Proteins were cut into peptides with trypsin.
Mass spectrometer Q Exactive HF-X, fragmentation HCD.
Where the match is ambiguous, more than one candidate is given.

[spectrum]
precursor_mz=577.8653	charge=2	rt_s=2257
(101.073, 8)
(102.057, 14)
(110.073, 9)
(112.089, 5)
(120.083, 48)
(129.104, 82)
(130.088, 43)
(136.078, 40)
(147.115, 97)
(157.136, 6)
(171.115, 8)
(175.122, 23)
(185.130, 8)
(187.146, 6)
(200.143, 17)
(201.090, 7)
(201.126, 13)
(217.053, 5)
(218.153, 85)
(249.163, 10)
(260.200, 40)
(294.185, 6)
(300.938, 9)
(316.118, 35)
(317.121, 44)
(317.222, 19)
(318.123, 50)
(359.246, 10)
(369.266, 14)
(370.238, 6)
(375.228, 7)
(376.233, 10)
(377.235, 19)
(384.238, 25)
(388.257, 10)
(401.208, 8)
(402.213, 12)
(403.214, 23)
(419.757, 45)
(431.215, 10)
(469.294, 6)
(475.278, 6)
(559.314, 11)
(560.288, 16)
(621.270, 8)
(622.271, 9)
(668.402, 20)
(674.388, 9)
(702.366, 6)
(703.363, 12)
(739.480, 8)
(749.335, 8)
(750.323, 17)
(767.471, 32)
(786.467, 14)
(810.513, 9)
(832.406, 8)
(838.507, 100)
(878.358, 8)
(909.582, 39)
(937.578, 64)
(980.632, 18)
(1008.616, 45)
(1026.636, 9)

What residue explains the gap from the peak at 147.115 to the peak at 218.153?
Spacing 71.038 -> alanine (A), residue mass 71.037.

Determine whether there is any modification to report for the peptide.
None.

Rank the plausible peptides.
{"VLRPAMVAVAK": "near certain, 99%"}

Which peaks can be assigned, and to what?
147.115 (y(1)), 218.153 (y(2)), 317.222 (y(3)), 388.257 (y(4)), 786.467 (y(8)), 369.266 (b(3)), 668.402 (b(6)), 767.471 (b(7)), 384.238 (b(7) 2+), 838.507 (b(8)), 419.757 (b(8) 2+), 937.578 (b(9)), 469.294 (b(9) 2+), 1008.616 (b(10)), 129.104 (y(1)-H2O), 130.088 (y(1)-NH3), 200.143 (y(2)-H2O), 201.126 (y(2)-NH3), 739.480 (a(7)), 810.513 (a(8)), 909.582 (a(9)), 171.115 (VA internal), 112.089 (immonium R-NH3)
Apparently also in the isolation window: GRDYEQFENNDALR [z=3] - 175.122 (y(1)), 359.246 (y(3)), 621.270 (b(5)), 702.366 (y(6)), 749.335 (b(6))